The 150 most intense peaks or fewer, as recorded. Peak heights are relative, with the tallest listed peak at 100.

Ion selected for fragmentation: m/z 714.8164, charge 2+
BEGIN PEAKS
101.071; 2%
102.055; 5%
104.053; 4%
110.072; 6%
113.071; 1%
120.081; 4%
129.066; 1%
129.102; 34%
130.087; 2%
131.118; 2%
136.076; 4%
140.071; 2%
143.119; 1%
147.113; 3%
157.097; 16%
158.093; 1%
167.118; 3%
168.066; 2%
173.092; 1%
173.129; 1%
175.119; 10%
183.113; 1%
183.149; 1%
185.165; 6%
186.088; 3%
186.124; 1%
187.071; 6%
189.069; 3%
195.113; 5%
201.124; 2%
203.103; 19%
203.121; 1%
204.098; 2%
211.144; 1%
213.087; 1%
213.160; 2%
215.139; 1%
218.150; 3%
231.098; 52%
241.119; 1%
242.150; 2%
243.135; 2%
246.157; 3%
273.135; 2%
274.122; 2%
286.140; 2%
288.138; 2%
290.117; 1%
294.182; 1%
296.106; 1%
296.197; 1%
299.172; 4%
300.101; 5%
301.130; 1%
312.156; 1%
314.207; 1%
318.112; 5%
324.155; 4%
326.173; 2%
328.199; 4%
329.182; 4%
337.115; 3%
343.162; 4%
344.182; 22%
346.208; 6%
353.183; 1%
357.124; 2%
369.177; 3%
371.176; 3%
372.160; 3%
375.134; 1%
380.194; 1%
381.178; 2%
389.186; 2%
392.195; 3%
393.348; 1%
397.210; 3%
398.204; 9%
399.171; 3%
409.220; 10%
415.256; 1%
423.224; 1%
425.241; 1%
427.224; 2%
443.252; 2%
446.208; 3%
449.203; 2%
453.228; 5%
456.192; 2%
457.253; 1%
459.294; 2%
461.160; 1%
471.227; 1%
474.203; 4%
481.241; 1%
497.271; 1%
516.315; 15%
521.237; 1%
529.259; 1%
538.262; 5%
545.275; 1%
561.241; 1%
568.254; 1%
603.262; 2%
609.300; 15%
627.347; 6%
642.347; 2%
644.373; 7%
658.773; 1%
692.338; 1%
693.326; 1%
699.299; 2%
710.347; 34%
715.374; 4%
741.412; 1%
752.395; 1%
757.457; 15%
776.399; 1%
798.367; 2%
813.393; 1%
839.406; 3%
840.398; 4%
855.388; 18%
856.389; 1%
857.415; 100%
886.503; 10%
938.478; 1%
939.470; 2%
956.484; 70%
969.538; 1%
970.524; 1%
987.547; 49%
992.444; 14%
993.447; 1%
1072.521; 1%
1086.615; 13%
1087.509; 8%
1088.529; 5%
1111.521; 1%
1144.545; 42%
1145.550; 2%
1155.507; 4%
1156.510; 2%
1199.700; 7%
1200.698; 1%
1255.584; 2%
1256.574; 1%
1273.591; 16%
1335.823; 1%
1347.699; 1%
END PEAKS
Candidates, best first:
- IC[Carbamidomethyl]YHGVMDMFR (confidence 90%)
Modified residues: carbamidomethylation on C2 | Formula: C62H93N17O16S3 | Calculated mass: 1427.6148 Da | Precursor mass error: +2.4 ppm | Backbone bonds with an ion: 8 of 10 | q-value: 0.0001
Fragment ions: y7 at 855.39 | y8 at 992.44 | y1 at 175.12 | imm H at 110.07 | y3 at 453.23 | imm Y at 136.08 | imm M at 104.05 | imm F at 120.08 | y9 at 1155.51 | y5 at 699.30 | y6 at 798.37 | y9+i at 1156.51 | b2 at 274.12 | y7+i at 856.39 | y8+i at 993.45 | y4 at 568.25 | y1-NH3 at 158.09
Looks chimeric with: TELVTELQGLQAK (2+, m/z 715.40): y1 at 147.11 | y2 at 218.15 | b2 at 231.10 | b3 at 344.18 | y3 at 346.21 | b4 at 443.25 | y4 at 459.29 | y5 at 516.32 | y6 at 644.37 | y7 at 757.46 | y8 at 886.50 | y9 at 987.55 | y10 at 1086.62 | y11 at 1199.70

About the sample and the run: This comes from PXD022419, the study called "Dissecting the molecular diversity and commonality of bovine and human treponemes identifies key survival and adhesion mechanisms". Sample conditions: organism: Treponema phagedenis; material: cell pellet. The proteins had been digested by trypsin. Mass spectrometer used: Q Exactive.